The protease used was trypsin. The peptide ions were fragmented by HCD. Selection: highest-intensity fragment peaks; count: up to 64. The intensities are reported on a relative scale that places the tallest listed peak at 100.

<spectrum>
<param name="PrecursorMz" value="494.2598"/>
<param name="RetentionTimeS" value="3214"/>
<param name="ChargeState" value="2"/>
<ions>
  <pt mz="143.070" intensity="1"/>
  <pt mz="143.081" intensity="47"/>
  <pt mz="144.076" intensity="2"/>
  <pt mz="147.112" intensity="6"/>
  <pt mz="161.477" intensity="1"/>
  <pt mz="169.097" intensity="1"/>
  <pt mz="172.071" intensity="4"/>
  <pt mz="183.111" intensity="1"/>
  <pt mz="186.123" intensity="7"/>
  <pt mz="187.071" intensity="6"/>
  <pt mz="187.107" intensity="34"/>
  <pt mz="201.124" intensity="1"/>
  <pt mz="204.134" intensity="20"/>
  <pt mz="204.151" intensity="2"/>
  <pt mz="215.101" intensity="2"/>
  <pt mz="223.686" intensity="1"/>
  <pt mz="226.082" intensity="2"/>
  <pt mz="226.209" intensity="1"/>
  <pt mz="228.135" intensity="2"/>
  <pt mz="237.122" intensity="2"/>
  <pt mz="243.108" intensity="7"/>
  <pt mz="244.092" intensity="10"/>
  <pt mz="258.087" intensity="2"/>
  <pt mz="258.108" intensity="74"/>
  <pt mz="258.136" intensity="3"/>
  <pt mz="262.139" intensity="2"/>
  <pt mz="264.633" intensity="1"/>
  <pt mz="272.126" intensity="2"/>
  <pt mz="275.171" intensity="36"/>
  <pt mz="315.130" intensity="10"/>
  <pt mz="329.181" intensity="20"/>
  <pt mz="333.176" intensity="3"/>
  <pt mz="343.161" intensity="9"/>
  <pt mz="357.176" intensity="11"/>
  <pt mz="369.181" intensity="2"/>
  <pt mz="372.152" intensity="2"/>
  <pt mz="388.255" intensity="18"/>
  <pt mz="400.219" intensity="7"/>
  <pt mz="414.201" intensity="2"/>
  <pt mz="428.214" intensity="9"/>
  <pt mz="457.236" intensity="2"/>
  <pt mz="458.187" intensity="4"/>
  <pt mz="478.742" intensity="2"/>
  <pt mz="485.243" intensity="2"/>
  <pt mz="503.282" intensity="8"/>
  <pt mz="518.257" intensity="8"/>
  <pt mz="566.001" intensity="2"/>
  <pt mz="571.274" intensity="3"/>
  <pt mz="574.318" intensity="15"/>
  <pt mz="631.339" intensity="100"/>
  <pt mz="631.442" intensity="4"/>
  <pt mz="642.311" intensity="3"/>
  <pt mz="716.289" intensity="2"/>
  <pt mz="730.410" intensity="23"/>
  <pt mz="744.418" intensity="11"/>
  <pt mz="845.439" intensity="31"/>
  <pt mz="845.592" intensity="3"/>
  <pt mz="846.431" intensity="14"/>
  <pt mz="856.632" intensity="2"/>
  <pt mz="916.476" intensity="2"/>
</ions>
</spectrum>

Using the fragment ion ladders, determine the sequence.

The precursor ion (m/z 494.2598, charge 2+) has a neutral mass of 986.505 Da.

y series, C-terminal residue first, counted from water plus a proton (19.018):
y1 147.112: +128.094 = K
y2 204.134: +57.022 = G
y3 275.171: +71.037 = A
y4 388.255: +113.084 = L/I
y5 503.282: +115.027 = D
y6 574.318: +71.036 = A
y7 631.339: +57.021 = G
y8 730.410: +99.071 = V
y9 845.439: +115.029 = D
y10 916.476: +71.037 = A
Difference between MH+ and the last y ion: 71.04 = A

b fragments, read from the N-terminus, starting with one proton (1.007):
b2 143.081: +142.074 = tentatively A + A
b3 258.108: +115.027 = D
b4 357.176: +99.068 = V
b5 414.201: +57.025 = G

The match is the peptide AADVGADIAGK. Its calculated mass is 986.503 Da. Telling L from I takes more than these masses.

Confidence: 99%
Ion assignments: 143.081 (b(2)+), 147.112 (y(1)+), 186.123 (y(2)-H2O+), 187.071 (int. AD), 187.107 (y(2)-NH3+), 204.134 (y(2)+), 215.101 (int. DV), 228.135 (int. VGA), 244.092 (int. GAD), 258.108 (b(3)+), 272.126 (int. DVG), 275.171 (y(3)+), 329.181 (a(4)+), 343.161 (int. ADVG), 357.176 (b(4)+), 388.255 (y(4)+), 414.201 (b(5)+), 503.282 (y(5)+), 574.318 (y(6)+), 631.339 (y(7)+), 730.410 (y(8)+), 845.439 (y(9)+), 916.476 (y(10)+)